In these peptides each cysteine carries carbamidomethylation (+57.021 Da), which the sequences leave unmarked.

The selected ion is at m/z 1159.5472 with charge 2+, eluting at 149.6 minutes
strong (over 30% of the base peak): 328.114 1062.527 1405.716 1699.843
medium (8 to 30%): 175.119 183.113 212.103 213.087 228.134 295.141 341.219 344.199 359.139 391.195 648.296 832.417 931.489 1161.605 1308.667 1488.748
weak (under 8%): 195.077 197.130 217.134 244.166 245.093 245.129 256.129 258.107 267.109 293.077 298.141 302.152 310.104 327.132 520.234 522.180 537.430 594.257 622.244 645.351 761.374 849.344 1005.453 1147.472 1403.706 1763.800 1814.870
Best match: INPDDPNM[+15.9949]PFVMVAIQESER - 0.99
Elemental formula: C99H156N26O34S2; Calculated monoisotopic mass: 2317.0719 Da; Intensity explained: 77%; Cleavages seen: 12 of 19
Fragment matches:
175.119: y1 +R
391.195: y3 +SE
520.234: y4 +E
648.296: y5 +Q
761.374: y6 +I
832.417: y7 +A
931.489: y8 +V
1062.527: y9 +M
1161.605: y10 +V
1308.667: y11 +F
1405.716: y12 +P
228.134: b2 +IN
1488.748: y13-CH4SO
1699.843: y15-CH4SO
1814.870: y16-CH4SO
212.103: NP internal
213.087: PD internal
217.134: PF-CO internal
245.129: PF internal
258.107: QE internal
302.152: MVA internal
327.132: NPD internal
328.114: PDD internal
344.199: PFV internal
359.139: PNM[+15.9949] internal

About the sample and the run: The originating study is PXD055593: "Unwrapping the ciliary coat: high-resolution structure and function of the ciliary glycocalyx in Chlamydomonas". The sample under study is from Chlamydomonas reinhardtii. Conditions of this sample: strain: M32; genotype: wild type; material: isolated cilia. Protease: trypsin. Instrument: Q Exactive HF (fragmentation by HCD).